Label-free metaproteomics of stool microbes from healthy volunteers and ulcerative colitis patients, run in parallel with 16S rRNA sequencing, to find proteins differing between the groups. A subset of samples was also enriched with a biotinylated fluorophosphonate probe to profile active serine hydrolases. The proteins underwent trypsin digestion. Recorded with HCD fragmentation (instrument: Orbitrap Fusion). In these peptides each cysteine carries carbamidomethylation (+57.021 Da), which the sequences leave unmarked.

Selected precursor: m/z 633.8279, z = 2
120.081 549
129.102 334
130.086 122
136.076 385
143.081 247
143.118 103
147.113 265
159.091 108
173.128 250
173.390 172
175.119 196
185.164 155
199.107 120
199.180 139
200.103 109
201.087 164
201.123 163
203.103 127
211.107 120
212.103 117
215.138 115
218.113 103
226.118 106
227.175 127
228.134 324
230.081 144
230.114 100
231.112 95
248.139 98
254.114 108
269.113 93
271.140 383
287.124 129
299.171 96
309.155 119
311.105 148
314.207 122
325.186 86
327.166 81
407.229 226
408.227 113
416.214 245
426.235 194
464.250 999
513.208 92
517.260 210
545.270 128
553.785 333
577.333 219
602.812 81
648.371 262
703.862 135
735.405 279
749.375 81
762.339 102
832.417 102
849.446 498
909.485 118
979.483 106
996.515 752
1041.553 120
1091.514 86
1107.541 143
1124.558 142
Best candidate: (+43.01)-VQFNSAIGPYK, fair, 80%; alternatively anything else, speculative, 20%
Neutral mass: 1265.641 Da
Fragment matches: 147.113 -> y1; 407.229 -> y3; 464.250 -> y4; 577.333 -> y5; 648.371 -> y6; 735.405 -> y7; 849.446 -> y8; 996.515 -> y9; 143.081 -> b1; 271.140 -> b2; 129.102 -> y1-H2O; 130.086 -> y1-NH3; 832.417 -> y8-NH3; 979.483 -> y9-NH3; 1107.541 -> y10-NH3; 553.785 -> y10-H2O^2; 254.114 -> b2-NH3; 120.081 -> immonium F; 136.076 -> immonium Y